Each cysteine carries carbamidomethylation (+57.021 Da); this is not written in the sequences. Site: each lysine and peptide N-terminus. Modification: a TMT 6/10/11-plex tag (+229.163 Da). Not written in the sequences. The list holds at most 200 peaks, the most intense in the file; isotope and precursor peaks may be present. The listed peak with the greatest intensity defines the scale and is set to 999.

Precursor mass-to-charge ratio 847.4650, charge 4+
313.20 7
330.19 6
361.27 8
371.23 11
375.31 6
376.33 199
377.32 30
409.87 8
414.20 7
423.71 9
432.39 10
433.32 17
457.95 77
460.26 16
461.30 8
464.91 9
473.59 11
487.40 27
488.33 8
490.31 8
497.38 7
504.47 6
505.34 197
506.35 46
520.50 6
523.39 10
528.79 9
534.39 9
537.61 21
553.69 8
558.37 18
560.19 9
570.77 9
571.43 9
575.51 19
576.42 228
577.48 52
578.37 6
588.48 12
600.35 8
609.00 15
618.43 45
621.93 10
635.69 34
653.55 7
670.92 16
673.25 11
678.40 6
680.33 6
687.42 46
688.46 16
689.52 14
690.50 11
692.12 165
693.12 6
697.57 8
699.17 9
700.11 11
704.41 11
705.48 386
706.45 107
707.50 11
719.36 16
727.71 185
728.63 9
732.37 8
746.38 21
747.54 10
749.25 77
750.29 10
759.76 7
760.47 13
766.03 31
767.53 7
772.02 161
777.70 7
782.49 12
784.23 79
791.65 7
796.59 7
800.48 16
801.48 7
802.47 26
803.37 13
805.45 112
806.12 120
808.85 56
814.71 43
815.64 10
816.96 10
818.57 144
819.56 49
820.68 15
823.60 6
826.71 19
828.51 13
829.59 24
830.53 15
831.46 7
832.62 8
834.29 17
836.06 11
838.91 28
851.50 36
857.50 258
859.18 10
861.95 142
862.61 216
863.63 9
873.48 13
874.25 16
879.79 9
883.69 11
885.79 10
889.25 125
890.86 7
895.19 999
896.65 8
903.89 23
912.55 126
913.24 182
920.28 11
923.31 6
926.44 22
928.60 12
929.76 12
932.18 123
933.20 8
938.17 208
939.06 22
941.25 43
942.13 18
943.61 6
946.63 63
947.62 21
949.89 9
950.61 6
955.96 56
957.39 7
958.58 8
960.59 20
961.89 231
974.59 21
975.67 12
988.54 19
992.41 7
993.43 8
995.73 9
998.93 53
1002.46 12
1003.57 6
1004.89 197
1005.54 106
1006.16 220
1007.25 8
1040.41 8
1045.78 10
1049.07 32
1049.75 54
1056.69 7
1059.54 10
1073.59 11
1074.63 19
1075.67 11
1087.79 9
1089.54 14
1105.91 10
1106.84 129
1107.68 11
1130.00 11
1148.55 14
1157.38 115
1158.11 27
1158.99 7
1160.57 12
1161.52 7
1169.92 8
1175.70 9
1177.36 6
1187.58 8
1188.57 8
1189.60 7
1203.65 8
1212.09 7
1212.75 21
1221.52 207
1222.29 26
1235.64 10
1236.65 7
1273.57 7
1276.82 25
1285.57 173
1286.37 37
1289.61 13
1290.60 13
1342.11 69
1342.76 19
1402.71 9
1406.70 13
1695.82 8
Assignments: y1 = 376.33 | y1 iso1 = 377.32 | b4(2+) = 457.95 | y2-H2O = 487.40 | y2-H2O iso1 = 488.33 | y2 = 505.34 | y3 = 576.42 | y3 iso1 = 577.48 | y4-H2O = 687.42 | y4-H2O iso1 = 688.46 | b8(2+) = 692.12 | y4 = 705.48 | y4 iso1 = 706.45 | b10(2+) = 805.45 | y5 = 818.57 | y5 iso1 = 819.56 | b11(2+) = 861.95 | b20(3+) = 895.19 | b12(2+) = 912.55 | b13-H2O(2+) = 932.18 | b13(2+) = 941.25 | y6 = 946.63 | y6 iso1 = 947.62 | b14(2+) = 1005.54 | b15(2+) = 1049.07 | b16(2+) = 1106.84 | b17(2+) = 1157.38 | b18(2+) = 1221.52 | b19(2+) = 1285.57
Candidate peptides:
1) MVPKPEEINLLTGESDTQQIEAEK - 0.99
Formula: C139[13C]12H251N32[15N]3O49S
Calculated monoisotopic mass: 3385.8259 Da
Backbone bonds with an ion: 16 of 23
Species: Homo sapiens
Observed mass: 3385.831 Da
Peptide ends: one end was not made by the enzyme
Order not fixed by the main ion series: M1-K4, P5-I8, N9-L10

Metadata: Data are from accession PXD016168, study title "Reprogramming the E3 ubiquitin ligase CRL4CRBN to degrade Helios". Organism: Homo sapiens. Conditions of this sample: run type: fraction series; strain: Jurkat; material: cells; health: T-cell acute lymphoblastic leukemia cell line; time: 4 hours; tmt channels: vehicle (DMSO) x3, ALV1 1 µM, ALV2 1 µM; fraction: 8. The digest was prepared with trypsin. The measurements used Orbitrap Fusion Lumos as the mass spectrometer and CID for fragmentation. Fragment masses are of low resolution, good to about 0.5 m/z.